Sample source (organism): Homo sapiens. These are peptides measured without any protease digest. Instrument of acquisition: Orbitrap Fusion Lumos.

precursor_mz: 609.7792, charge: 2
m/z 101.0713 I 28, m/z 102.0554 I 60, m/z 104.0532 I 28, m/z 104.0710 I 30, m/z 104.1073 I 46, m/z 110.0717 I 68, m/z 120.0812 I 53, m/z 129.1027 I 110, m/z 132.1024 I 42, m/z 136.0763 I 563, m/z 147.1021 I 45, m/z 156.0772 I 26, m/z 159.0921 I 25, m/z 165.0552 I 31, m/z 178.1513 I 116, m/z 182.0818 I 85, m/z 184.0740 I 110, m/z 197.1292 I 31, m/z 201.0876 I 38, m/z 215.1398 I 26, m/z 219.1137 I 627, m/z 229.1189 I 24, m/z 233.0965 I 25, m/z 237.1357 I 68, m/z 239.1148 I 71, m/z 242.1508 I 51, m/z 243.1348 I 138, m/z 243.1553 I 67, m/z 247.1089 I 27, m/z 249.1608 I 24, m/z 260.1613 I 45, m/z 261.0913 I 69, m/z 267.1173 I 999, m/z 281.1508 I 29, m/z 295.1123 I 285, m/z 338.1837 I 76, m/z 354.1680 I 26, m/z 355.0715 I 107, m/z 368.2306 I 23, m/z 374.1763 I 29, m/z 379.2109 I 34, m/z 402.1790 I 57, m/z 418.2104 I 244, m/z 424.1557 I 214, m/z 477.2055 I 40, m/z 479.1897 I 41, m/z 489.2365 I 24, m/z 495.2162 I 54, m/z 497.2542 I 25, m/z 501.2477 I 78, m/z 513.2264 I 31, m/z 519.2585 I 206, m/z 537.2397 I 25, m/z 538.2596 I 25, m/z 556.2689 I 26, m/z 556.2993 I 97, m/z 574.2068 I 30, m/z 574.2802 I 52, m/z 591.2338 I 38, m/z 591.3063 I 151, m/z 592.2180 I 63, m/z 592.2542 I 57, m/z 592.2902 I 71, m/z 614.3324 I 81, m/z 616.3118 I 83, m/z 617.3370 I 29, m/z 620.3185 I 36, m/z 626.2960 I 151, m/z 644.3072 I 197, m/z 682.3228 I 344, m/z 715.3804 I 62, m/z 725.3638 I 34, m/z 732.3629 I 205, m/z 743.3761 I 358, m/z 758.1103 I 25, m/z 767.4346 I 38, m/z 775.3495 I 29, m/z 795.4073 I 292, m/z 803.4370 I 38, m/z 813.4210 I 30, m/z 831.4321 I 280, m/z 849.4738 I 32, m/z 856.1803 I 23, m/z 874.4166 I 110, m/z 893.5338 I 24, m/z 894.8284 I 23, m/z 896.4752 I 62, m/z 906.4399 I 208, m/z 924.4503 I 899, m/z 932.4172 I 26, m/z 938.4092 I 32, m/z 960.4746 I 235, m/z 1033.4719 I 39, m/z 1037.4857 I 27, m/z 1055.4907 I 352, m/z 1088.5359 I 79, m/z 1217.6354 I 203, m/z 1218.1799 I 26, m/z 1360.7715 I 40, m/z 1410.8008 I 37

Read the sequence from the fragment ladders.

The precursor at m/z 609.7792 with charge 2+ has a neutral mass of 1217.544 Da.

y ladder as read from the C-terminus, with water plus a proton (19.018) as the base:
y1 182.0818: +163.0640 = Y
y2 281.1508: +99.0690 = V
y3 418.2104: +137.0596 = H
y4 519.2585: +101.0481 = T
y5 682.3228: +163.0643 = Y
y6 795.4073: +113.0845 = L/I
y7 924.4503: +129.0430 = E
y8 1055.4907: +131.0404 = M
Delta mass, final y ion to intact peptide (MH+): 163.06 = Y

b series from the N-terminal end, starting value H+ (1.007):
b2 295.1123: +294.1050 = a gap that could be F + M(+15.99), or M + Y
b3 424.1557: +129.0434 = E
b4 537.2397: +113.0840 = L/I
b 938.4092: +401.1695 = a gap that this step does not resolve
b 1037.4857: +99.0765 = V
Subtract the last b ion from the whole peptide (MH+, less water): 163.05 = Y

Result: YMELYTHVY, 1217.543 Da (calculated). The steps do not tell L from I, so the letters chosen there are not shown by the ladders.

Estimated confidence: 99%
Marked peaks:
a2+ 267.1173
y7+ 924.4503
imm. Y 136.0763
y8+ 1055.4907
y5+ 682.3228
y6+ 795.4073
b2+ 295.1123
y3+ 418.2104
b3+ 424.1557
y7-H2O+ 906.4399
y4+ 519.2585
EL internal 243.1348
y1+ 182.0818
y4-H2O+ 501.2477
THV internal 338.1837
TH internal 239.1148
ME internal 261.0913
imm. H 110.0717
HV internal 237.1357
imm. E 102.0554
YTH internal 402.1790
b7+ 938.4092
MEL internal 374.1763
y2+ 281.1508
imm. M 104.0532
b8+ 1037.4857
EL-CO internal 215.1398
b4+ 537.2397
ME-CO internal 233.0965